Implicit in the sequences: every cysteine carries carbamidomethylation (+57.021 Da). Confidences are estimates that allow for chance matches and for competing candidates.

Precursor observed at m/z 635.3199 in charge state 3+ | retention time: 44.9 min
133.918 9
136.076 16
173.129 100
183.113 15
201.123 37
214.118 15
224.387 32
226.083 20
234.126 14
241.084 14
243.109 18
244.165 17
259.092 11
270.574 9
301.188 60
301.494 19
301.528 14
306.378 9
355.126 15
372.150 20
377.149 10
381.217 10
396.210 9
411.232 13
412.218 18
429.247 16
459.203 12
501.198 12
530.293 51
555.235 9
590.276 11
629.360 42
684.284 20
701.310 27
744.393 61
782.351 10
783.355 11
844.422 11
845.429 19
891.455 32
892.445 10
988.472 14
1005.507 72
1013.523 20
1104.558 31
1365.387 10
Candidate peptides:
1. SLEENQVVNFDVTQGPK [very high]
Chemical formula: C82H130N22O30 | Precursor mass error: +2.9 ppm | Backbone bonds with an ion: 12 of 16
Fragment assignments:
173.129,a2
1005.507,y9
744.393,y7
301.188,y3
530.293,y5
629.360,y6
201.123,b2
891.455,y8
1104.558,y10
701.310,b6
372.150,ENQ internal
684.284,b6-NH3
243.109,NQ internal
412.218,y4-NH3
244.165,y2
429.247,y4
183.113,b2-H2O
214.118,VN internal
988.472,y9-NH3
241.084,EE-H2O internal
411.232,y4-H2O
459.203,b4
259.092,EE internal
783.355,b7-NH3
377.149,NFD internal
555.235,b5-H2O

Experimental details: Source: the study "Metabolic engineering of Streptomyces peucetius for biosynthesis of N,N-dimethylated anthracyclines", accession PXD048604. Source organism: Streptomyces peucetius subsp. caesius. Protein cleavage by trypsin. The peptide ions were fragmented by HCD; the mass spectrometer was Q Exactive HF.